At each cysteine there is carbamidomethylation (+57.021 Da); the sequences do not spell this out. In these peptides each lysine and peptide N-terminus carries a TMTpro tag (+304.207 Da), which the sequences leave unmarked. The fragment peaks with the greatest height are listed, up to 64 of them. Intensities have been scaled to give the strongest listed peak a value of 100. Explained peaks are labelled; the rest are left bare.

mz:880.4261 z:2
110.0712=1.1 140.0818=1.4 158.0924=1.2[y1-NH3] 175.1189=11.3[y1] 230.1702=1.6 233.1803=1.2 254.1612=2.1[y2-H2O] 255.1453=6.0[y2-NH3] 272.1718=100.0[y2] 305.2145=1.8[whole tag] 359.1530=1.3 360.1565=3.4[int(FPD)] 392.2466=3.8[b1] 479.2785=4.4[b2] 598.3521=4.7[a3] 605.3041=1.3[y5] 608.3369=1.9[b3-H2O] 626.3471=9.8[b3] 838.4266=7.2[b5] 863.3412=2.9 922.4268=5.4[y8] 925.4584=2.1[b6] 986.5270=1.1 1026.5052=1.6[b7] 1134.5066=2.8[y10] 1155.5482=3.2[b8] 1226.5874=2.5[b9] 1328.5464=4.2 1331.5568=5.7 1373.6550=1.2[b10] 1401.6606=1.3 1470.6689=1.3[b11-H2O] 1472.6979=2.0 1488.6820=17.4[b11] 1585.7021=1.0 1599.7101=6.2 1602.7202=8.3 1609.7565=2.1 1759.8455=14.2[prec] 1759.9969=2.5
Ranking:
1. SSFPDSTEAFDPR: very high, 99%
Mods: only the fixed ones | Matched intensity: 83% | Cleavages seen: 11 of 12 | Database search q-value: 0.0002 | Protein match: Membrane-associated guanylate kinase, WW and PDZ domain-containing protein 2 (Magi2, O88382) | Species: Rattus norvegicus | Observed mass: 1758.838 Da

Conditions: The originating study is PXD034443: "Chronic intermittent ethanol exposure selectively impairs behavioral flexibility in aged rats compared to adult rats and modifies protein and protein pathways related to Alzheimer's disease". The material is from Rattus norvegicus. Recorded for this sample: material: hippocampus; time: aged (70 weeks old at start); tmt mix: ethanol gavage and water gavage rats; fraction: 14. Proteolysis: trypsin. For these measurements the instrument was Q Exactive HF.